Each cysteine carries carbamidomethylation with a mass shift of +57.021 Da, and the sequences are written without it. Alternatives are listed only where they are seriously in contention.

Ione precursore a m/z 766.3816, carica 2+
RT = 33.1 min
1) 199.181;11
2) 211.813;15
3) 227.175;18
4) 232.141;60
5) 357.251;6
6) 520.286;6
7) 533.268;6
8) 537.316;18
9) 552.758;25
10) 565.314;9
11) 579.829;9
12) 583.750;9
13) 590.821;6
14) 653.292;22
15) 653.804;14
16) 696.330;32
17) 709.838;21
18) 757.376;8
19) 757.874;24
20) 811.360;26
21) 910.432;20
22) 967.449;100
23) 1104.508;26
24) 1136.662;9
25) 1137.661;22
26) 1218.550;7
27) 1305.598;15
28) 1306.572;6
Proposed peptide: ILSNHGVDYSVN(deam)GR
How sure: confident, 99%
Alternatives: none
Modified residues: deamidation on N12
Chemical formula: C65H102N20O23
Share of listed intensity explained: 79%
Protein match: UDP-N-acetylglucosamine 1-carboxyvinyltransferase (murA, Q57F97)
Organism: Brucella abortus
Measured neutral mass: 1530.749 Da
What each peak is: y(9) = 967.449, y(2) = 232.141, y(6) = 696.330, y(10) = 1104.508, y(7) = 811.360, y(10)²⁺ = 552.758, parent-NH3²⁺ = 757.874, y(12)²⁺ = 653.292, y(13)²⁺ = 709.838, y(8) = 910.432, a(5) = 537.316, b(2) = 227.175, a(2) = 199.181, b(5) = 565.314, parent-H2O²⁺ = 757.376, y(11) = 1218.550, y(5) = 533.268

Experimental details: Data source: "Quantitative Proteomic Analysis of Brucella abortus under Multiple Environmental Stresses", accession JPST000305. Species sampled: Brucella abortus. The sample: strain: 104-M; material: cells. The protease used was trypsin. The data come from Q Exactive.